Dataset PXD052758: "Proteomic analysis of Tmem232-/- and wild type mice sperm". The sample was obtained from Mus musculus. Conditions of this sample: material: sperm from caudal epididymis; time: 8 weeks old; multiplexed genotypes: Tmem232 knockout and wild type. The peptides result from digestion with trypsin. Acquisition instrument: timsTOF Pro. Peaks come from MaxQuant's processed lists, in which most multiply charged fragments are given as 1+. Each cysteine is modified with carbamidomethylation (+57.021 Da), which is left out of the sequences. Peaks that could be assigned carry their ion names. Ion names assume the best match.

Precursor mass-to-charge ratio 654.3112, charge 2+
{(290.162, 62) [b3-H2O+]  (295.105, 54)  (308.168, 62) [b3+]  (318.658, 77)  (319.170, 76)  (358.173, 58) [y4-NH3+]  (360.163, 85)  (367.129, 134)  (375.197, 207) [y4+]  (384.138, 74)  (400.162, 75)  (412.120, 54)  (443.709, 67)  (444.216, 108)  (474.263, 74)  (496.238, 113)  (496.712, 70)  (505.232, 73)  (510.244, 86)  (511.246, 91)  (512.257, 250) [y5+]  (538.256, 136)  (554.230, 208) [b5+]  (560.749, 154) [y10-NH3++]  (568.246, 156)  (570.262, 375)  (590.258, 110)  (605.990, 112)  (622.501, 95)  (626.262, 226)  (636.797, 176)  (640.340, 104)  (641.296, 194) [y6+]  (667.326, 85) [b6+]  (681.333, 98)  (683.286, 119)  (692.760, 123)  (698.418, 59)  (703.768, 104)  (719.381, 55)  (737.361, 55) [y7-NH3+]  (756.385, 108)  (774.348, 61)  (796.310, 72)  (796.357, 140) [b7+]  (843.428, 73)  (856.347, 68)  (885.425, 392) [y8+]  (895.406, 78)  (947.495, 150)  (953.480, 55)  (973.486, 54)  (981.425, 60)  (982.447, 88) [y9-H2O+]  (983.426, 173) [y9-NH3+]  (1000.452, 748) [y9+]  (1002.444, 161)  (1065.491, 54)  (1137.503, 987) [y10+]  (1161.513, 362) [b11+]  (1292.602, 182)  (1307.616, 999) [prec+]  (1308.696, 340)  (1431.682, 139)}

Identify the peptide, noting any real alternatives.
#1 GIHDMLEHGGNK - very high, 99%

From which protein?
Parkin coregulated gene protein homolog (Pacrg, Q9DAK2), residues 114 to 125.

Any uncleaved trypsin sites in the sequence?
None were missed.

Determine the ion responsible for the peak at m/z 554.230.
Peak at m/z 554.230, assigned b5+: the first 5 residues (GIHDM), charge 1+.